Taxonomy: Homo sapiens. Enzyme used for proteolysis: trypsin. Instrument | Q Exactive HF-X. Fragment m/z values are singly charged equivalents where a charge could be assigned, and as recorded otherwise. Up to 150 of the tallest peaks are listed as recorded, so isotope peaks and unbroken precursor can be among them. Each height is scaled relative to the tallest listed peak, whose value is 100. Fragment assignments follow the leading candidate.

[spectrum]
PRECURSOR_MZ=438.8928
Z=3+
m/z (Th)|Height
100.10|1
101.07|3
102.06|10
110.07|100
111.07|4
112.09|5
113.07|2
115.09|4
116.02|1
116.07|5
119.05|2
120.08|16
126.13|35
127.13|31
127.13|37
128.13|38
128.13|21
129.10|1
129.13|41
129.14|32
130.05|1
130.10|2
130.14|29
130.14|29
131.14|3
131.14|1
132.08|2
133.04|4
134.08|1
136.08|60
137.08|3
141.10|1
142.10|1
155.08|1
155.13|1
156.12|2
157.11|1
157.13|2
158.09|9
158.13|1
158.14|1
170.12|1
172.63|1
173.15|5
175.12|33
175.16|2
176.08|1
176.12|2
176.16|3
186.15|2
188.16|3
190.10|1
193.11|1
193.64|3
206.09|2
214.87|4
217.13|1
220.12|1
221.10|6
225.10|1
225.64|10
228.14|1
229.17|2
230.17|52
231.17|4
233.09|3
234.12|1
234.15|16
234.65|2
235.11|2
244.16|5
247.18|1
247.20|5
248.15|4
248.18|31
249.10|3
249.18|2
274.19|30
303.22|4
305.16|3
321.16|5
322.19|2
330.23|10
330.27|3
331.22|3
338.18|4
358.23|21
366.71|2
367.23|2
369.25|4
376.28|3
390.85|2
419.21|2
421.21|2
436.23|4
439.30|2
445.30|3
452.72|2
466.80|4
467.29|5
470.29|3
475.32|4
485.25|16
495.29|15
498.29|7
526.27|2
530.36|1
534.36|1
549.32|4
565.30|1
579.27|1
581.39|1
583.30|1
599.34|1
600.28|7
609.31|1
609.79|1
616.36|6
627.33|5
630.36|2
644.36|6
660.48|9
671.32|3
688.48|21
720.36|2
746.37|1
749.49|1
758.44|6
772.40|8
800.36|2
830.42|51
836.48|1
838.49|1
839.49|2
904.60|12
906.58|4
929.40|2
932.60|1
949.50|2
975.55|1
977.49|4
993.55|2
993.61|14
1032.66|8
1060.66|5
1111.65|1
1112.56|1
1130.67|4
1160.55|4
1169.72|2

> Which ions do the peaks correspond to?
175.12: y1 +R; 338.18: y2 +Y; 485.25: y3 +F; 600.28: y4 +D; 671.32: y5 +A; 800.36: y6 +E; 929.40: y7 +E; 193.64: b1^2+ +[+229.1629]-R; 644.36: b3 +EE; 830.42: b5 +AD; 977.49: b6 +F; 157.11: y1-H2O; 158.09: y1-NH3; 321.16: y2-NH3; 498.29: b2-NH3; 627.33: b3-NH3; 616.36: a3; 949.50: a6; 102.06: immonium E; 112.09: immonium R-NH3; 120.08: immonium F; 136.08: immonium Y; 230.17: whole tag; 126.13: tag reporter; 127.13: tag reporter; 127.13: tag reporter; 128.13: tag reporter; 128.13: tag reporter; 129.13: tag reporter; 129.14: tag reporter; 130.14: tag reporter; 130.14: tag reporter; 131.14: tag reporter; 131.14: tag reporter; 137.08: immonium Y isotope; 176.12: y1 isotope; 231.17: whole tag isotope

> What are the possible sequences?
[+229.1629]-REEADFYR - very strong

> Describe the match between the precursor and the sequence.
The expected m/z is 438.8928, making the error -0.1 ppm.

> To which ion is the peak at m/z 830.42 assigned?
The m/z 830.42 peak is b5, meaning the first 5 residues (REEAD), charge 1+.

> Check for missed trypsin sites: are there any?
Uncut after R1; total 1.